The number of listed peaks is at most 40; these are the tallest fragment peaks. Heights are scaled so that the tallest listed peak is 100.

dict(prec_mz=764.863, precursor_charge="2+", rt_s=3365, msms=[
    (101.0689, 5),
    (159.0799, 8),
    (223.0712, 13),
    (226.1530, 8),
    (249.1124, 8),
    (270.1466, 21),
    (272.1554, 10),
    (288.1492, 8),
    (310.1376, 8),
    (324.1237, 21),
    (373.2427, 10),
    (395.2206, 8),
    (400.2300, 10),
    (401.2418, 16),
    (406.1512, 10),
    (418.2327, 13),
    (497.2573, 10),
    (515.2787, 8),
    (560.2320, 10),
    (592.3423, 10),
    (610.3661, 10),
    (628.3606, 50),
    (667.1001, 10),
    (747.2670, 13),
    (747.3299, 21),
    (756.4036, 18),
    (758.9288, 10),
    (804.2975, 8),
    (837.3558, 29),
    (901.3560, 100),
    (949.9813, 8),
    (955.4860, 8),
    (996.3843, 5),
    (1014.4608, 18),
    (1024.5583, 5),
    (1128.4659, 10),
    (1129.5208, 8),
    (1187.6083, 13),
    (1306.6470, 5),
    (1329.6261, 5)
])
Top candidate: STVINLPTESYTM[Oxidation]G (prob. 0.90)
Molecular formula: C65H105N15O25S
Monoisotopic mass: 1527.7127 Da
Backbone bonds with an ion: 8 of 13
Residues whose order the peaks leave open: S1-V3, T8-E9, S10-Y11, M13-G14
Peak assignments: 223.07 -> y2 | 270.15 -> b3-H2O | 288.15 -> b3 | 324.12 -> y3 | 373.24 -> a4 | 401.24 -> b4 | 515.28 -> b5 | 610.37 -> b6-H2O | 628.36 -> b6 | 804.30 -> y7 | 837.36 -> y8-CH4SO | 901.36 -> y8 | 955.49 -> b9 | 1014.46 -> y9 | 1128.47 -> y10 | 1187.61 -> b11-H2O | 1306.65 -> b12

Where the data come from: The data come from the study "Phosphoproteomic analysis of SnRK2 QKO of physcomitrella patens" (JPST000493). Phosphopeptide analysis by LC-MS/MS on a TripleTOF 5600; identification with Mascot and label-free quantification with Skyline. The sample: organism: Physcomitrella patens. The peptides come from proteins digested with trypsin. Mass spectrometer used: TripleTOF 5600.